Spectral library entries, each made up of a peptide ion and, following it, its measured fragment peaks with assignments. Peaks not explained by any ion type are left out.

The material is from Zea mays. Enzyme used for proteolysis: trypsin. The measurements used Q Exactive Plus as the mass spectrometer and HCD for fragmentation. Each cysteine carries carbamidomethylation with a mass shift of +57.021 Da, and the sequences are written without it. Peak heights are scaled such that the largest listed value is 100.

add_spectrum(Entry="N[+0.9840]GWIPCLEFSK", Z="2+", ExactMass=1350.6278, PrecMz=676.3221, mz=np.array([120.082, 129.103, 130.087, 147.113, 159.092, 173.057, 230.099, 234.146, 244.109, 258.092, 331.141, 341.126, 359.136, 371.176, 381.215, 403.165, 440.717, 444.226, 472.223, 492.249, 500.219, 510.259, 623.344, 647.289, 734.318, 783.374, 862.420, 880.427, 993.512]), i=np.array([4, 5, 2, 4, 100, 2, 2, 4, 4, 14, 14, 12, 56, 11, 8, 3, 8, 9, 9, 2, 20, 8, 7, 8, 4, 7, 4, 94, 9]), label=["imm. F", "y1-18", "y1-17", "y1", "imm. W", "b2", "internal PC-28", "y2", "internal GW", "internal PC", "a3", "b3-18", "b3", "internal IPC", "y3", "internal CLE", "y7^2", "a4", "b4", "y4-18", "internal PCLE", "y4", "y5", "internal PCLEF", "internal PCLEFS", "y6", "y7-18", "y7", "y8"])
Probability: 0.98